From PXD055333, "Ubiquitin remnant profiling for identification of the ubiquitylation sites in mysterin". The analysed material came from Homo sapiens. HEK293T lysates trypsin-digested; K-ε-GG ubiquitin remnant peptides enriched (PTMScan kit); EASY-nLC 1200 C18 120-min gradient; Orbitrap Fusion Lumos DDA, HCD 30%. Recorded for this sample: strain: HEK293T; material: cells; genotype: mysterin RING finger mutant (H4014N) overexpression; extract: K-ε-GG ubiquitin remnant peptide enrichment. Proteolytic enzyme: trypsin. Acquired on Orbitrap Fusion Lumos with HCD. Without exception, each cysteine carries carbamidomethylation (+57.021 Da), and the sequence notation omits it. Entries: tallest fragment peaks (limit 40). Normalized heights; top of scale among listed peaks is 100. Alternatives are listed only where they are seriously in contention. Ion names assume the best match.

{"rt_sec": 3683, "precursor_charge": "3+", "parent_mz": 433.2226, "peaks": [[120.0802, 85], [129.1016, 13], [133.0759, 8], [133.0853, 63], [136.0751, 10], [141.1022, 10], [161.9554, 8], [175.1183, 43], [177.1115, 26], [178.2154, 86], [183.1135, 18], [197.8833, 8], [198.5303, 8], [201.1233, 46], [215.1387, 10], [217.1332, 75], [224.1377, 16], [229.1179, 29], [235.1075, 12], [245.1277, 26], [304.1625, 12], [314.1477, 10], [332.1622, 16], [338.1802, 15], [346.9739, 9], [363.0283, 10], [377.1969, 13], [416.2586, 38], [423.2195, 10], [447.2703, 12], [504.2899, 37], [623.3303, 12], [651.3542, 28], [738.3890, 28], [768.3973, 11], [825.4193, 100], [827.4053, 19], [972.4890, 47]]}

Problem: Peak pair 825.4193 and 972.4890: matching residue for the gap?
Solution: That is a gap of 147.0697, so it matches phenylalanine (F) (residue mass 147.0684).

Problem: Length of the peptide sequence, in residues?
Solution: Peptide length = 10 residues.

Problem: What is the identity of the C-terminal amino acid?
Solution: That is arginine (R).

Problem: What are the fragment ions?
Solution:
- 175.1183: y1
- 504.2899: y3
- 651.3542: y4
- 738.3890: y5
- 825.4193: y6
- 972.4890: y7
- 229.1179: b2
- 201.1233: a2
- 217.1332: int(PF-CO)
- 235.1075: int(FS)
- 245.1277: int(PF)
- 314.1477: int(PFS-H2O)
- 332.1622: int(PFS)
- 120.0802: Imm-F

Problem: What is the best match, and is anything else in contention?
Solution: LDPFSSFSK(gg)R, 0.99